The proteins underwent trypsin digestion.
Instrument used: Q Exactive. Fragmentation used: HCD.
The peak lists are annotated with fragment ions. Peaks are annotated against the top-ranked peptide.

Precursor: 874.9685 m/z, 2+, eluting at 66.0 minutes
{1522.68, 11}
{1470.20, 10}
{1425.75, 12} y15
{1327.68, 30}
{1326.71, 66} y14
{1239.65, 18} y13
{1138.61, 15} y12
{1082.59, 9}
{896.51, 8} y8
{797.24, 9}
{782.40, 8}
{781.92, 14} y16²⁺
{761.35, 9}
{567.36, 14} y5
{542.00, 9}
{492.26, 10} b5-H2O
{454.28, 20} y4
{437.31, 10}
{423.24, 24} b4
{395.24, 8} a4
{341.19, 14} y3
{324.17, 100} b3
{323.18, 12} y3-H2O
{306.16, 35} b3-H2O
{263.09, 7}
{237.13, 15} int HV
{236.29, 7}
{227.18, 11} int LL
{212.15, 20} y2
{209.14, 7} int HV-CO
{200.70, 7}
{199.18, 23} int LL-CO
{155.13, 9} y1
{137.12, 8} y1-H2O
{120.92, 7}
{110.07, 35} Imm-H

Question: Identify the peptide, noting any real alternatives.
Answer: VSHVSTGGGASLELLEGK[Label:13C(6)15N(2)]
Estimated probability: 99%
Not ruled out: nothing close

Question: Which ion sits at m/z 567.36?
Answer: m/z 567.36 is labelled y5, which refers to the last 5 residues (LLEGK), charge 1+.

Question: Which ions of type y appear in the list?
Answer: y1, y2, y3, y4, y5, y8, y12, y13, y14, y15 and y16.